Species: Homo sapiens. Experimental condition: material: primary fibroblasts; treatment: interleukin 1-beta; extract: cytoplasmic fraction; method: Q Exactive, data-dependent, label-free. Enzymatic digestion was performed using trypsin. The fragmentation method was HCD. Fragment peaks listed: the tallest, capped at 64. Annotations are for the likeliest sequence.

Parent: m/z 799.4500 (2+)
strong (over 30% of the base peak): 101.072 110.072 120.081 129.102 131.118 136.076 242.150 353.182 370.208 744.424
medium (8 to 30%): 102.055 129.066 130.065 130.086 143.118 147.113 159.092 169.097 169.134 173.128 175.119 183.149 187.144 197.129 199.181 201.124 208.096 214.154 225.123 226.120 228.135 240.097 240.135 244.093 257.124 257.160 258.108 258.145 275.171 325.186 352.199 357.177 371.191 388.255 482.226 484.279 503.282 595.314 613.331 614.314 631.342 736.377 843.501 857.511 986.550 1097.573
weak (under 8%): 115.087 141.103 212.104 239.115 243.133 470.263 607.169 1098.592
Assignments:
* 101.072 = Q immonium
* 102.055 = E immonium
* 129.102 = y1-H2O
* 130.086 = y1-NH3
* 147.113 = y1
* 214.154 = a2
* 225.123 = b2-NH3
* 242.150 = b2
* 257.160 = y2-H2O
* 258.145 = y2-NH3
* 275.171 = y2
* 352.199 = b3-H2O
* 353.182 = b3-NH3
* 357.177 = internal LQD
* 370.208 = b3
* 371.191 = internal LQE
* 388.255 = y3
* 470.263 = internal ILQD
* 484.279 = internal LQEI
* 503.282 = y4
* 613.331 = y5-H2O
* 614.314 = y5-NH3
* 631.342 = y5
* 744.424 = y6
* 857.511 = y7
* 986.550 = y8
Candidate peptides:
* IQQLQEILQDLQK selected as M+1, very likely
Modified residues: none; Intensity explained: 52%; Cleavages seen: 10 of 12; From protein: Ankycorbin (RAI14, Q9P0K7); Protein positions: 431-443; Residues the ladder does not order: I1-Q2, L4-Q5